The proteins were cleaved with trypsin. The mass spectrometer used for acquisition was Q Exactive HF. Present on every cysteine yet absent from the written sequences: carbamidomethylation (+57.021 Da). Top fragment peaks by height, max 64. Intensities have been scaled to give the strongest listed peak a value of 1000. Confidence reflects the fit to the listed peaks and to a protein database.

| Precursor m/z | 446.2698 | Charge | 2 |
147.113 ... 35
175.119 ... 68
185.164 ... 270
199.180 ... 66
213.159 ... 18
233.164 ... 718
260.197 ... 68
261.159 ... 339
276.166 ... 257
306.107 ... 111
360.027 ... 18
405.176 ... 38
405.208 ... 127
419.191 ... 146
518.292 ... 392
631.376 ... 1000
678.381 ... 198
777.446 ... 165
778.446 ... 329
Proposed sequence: LFLLQ[Deamidated]TR (98%)
Modifications: deamidation on Q5; Calculated mass: 890.5226 Da; Intensity explained: 74%; Precursor neutral mass: 890.525 Da; Residues whose order the peaks leave open: none
Ion assignments:
147.113 ... 35 ?
175.119 ... 68 y1
185.164 ... 270 ?
199.180 ... 66 ?
213.159 ... 18 ?
233.164 ... 718 a2
260.197 ... 68 ?
261.159 ... 339 b2
276.166 ... 257 y2
306.107 ... 111 ?
360.027 ... 18 ?
405.176 ... 38 ?
405.208 ... 127 y3
419.191 ... 146 ?
518.292 ... 392 y4
631.376 ... 1000 y5
678.381 ... 198 ?
777.446 ... 165 ?
778.446 ... 329 y6